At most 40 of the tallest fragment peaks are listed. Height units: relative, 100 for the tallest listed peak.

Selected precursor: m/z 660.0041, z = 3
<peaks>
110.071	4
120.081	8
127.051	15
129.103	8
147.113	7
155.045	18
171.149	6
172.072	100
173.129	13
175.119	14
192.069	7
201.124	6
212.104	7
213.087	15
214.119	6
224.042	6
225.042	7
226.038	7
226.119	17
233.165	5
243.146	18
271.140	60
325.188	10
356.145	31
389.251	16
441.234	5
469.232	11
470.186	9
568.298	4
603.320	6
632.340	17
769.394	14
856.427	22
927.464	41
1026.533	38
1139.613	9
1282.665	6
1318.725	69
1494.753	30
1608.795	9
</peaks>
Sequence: GNVVNPDE[Methyl]IVASHGADTLR
Assignment confidence: medium, 70%
Competing matches: GNVVNPD[Methyl]EIVASHGADTLR [very low, 15%]
Localization is not certain.
Protein match: Leucine--tRNA ligase (leuS, P36430) | Species: Bacillus subtilis | Neutral mass: 1976.990 Da
Fragment annotation for the leading candidate: 110.071 immonium H; 155.045 b2-NH3; 172.072 b2; 175.119 y1; 212.104 internal NP; 213.087 internal PD; 214.119 internal NV; 243.146 a3; 271.140 b3; 356.145 internal PDE[Methyl]; 389.251 y3; 469.232 internal PDE[Methyl]I; 470.186 internal NPDE[Methyl]; 568.298 internal PDE[Methyl]IV; 632.340 y6; 769.394 y7; 856.427 y8; 927.464 y9; 1026.533 y10; 1139.613 y11; 1282.665 y12; 1494.753 y14; 1608.795 y15

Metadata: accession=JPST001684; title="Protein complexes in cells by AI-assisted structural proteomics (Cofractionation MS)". Species of origin: Bacillus subtilis subsp. subtilis str. 168. Recorded for this sample: strain: 168. Enzyme used for proteolysis: trypsin. Tandem mass spectra were obtained on Q Exactive.